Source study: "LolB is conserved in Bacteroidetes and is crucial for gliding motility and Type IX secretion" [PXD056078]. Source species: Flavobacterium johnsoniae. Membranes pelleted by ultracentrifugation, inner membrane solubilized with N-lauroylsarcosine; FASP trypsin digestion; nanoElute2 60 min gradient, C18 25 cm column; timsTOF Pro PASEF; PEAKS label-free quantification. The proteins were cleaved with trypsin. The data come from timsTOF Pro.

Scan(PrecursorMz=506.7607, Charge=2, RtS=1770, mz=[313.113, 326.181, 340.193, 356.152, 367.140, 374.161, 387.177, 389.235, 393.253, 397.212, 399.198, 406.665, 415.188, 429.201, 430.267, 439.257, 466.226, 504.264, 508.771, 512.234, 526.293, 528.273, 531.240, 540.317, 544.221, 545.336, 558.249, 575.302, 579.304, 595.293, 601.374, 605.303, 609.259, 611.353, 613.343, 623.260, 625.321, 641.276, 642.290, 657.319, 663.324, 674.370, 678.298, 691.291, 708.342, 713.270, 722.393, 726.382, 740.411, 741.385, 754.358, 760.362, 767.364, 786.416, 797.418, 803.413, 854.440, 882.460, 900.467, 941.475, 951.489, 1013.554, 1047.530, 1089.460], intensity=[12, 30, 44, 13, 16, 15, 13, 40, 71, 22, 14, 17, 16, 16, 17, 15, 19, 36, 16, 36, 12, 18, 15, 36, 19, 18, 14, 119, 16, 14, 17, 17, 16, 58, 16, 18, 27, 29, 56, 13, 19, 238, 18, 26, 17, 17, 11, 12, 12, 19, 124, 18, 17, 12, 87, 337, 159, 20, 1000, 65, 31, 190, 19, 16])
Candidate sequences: {"ASGGEAFFVK": "strong"}
Mods: none
Precursor error: +4.2 ppm
Cleavages seen: 6 of 9
From protein: NAD(P)-dependent dehydrogenase, short-chain alcohol dehydrogenase family (SAMN05444388_10357, A0A1M5KFU3)
Observed mass: 1011.507 Da
Stretches of unproven order: G4-E5, F8-K10
Ion assignments:
  393.253 y3
  540.317 y4
  611.353 y5
  722.393 y6-H2O
  797.418 y7
  854.440 y8
  941.475 y9
Probably mixed in: LPEVADEIK, 2+, precursor 507.27. Ions: b4 439.257, y4 504.264, y5 575.302, b6 625.321, y6 674.370, b7 754.358, y7 803.413, y8 900.467